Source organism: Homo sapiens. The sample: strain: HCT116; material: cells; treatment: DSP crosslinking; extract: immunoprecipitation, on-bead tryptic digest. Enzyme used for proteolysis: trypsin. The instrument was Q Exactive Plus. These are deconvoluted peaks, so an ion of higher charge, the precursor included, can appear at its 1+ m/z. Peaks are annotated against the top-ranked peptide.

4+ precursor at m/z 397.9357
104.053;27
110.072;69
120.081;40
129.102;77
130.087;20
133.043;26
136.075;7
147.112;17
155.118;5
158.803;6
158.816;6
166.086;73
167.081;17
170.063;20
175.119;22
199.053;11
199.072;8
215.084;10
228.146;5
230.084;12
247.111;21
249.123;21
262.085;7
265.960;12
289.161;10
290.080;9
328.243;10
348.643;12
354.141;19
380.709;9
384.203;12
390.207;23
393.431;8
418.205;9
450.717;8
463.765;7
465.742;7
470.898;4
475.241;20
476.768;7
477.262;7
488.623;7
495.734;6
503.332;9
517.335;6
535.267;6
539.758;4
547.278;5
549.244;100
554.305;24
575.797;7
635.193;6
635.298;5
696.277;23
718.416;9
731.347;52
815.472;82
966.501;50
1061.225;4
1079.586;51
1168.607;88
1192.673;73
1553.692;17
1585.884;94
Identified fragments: 104.053 imm(M), 110.072 imm(H), 129.102 y(1)-H2O, 130.087 y(1)-NH3, 133.043 a(1), 147.112 y(1), 262.085 a(2), 290.080 b(2), 354.141 internal SEH, 390.207 y(10)³⁺, 393.431 parent-H2O⁴⁺, 476.768 y(8)²⁺, 503.332 y(4), 575.797 y(10)-H2O²⁺, 718.416 y(6), 815.472 y(7), 1168.607 y(10)
Possible identities: {"C[Carbamidomethyl]EMSEHPSQTVRK": "near certain"}
Molecular formula: C63H105N21O23S2
Calculated monoisotopic mass: 1587.7134 Da
Mass error: +0.2 ppm
Explained intensity: 35%
Bond coverage: 7 of 12
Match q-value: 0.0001
Species: Homo sapiens
Measured neutral mass: 1587.714 Da
Residues the ladder does not order: C1-E2, S4-E5, S8-Q9, T10-R12